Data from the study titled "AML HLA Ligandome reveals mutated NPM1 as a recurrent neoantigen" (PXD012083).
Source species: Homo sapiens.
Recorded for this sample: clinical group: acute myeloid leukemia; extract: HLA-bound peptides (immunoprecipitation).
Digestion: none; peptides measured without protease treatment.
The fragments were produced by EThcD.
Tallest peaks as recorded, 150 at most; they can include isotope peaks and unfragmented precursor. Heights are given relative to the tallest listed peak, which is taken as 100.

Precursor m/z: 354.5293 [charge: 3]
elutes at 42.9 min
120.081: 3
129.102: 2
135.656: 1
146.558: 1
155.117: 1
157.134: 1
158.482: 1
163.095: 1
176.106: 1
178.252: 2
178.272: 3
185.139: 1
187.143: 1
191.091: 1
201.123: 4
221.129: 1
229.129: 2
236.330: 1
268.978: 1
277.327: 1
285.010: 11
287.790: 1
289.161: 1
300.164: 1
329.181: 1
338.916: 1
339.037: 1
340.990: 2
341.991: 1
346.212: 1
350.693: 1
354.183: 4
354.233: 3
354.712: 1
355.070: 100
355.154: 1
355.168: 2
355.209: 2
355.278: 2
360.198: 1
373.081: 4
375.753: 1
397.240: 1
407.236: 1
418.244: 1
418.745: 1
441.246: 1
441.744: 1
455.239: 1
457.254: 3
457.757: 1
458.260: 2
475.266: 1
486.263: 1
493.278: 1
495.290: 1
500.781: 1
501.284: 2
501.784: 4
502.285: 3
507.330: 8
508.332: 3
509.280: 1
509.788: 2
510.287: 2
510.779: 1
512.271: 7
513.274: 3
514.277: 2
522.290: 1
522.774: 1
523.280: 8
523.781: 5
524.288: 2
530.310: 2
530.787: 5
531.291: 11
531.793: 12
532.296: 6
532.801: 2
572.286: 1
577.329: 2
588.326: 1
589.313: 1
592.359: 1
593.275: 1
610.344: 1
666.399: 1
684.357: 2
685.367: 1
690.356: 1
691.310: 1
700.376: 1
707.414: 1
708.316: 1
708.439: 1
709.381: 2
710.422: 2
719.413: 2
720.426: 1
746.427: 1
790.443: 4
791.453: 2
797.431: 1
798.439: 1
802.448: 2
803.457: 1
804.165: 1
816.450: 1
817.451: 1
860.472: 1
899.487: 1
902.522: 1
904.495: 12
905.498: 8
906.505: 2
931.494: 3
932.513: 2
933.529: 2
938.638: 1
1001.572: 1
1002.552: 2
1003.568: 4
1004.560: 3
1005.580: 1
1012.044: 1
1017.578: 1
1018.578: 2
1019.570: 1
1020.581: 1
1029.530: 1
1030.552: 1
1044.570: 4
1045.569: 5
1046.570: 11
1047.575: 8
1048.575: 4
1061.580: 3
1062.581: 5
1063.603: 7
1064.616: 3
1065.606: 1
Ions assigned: {"289.161": "y(2)+ +NR", "360.198": "y(3)+ +A", "457.254": "y(4)+ +P", "229.129": "y(4)++", "572.286": "y(5)+ +D", "700.376": "y(6)+ +K", "350.693": "y(6)++", "407.236": "y(7)++ +I", "684.357": "z(6)+", "797.431": "z(7)+ +I", "719.413": "c(6)+", "790.443": "c(7)+ +A", "904.495": "c(8)+ +N", "685.367": "z(6)+H+", "221.129": "a(2)+", "531.291": "prec++", "1061.580": "prec+", "458.260": "int TIKD", "120.081": "imm. F", "531.793": "prec++ isotope", "532.296": "prec++ 2nd isotope", "532.801": "prec++ 3rd isotope", "791.453": "c(7)+ isotope", "798.439": "z(7)+ isotope", "905.498": "c(8)+ isotope", "906.505": "c(8)+ 2nd isotope"}
Ranking:
1. FTIKDPANR - confident
Modified residues: none | Elemental formula: C47H76N14O14 | Mass error: -0.4 ppm | Bonds covered: 7 of 8 | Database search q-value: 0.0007 | Source protein: Lysosomal alpha-glucosidase (GAA, P10253) | Position in protein: 181-189 | Order not shown by the fragments: F1-T2